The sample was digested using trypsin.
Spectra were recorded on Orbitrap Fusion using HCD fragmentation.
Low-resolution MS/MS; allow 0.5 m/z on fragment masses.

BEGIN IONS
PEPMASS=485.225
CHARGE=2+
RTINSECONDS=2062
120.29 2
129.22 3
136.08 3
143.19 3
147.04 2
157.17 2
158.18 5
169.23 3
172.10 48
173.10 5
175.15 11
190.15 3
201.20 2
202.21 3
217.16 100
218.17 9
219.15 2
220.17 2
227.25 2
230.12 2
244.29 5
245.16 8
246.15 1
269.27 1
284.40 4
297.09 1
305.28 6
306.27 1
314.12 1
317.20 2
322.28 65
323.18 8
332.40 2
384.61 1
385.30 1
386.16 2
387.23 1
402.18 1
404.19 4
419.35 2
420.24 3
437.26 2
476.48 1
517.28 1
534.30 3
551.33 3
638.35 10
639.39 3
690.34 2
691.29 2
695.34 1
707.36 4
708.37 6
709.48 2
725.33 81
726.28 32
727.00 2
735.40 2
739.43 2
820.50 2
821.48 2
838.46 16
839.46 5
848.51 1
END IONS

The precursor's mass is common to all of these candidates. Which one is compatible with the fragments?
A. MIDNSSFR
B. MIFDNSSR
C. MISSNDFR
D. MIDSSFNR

Option C, MISSNDFR. How many b and y ions match? 7 for A, 6 for B, 10 for C and 7 for D.

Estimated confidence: high
Ion assignments:
  217.16 a2+
  725.33 y6+
  322.28 y2+
  726.28 y6+ isotope
  838.46 y7+
  175.15 y1+
  638.35 y5+
  245.16 b2+
  708.37 y6-NH3+
  305.28 y2-NH3+
  158.18 y1-NH3+
  839.46 y7+ isotope
  707.36 y6-H2O+
  551.33 y4+
  639.39 y5+ isotope
  534.30 y4-NH3+
  420.24 y3-NH3+
  709.48 y6-NH3+ isotope
  157.17 y1-H2O+
  820.50 y7-H2O+
  437.26 y3+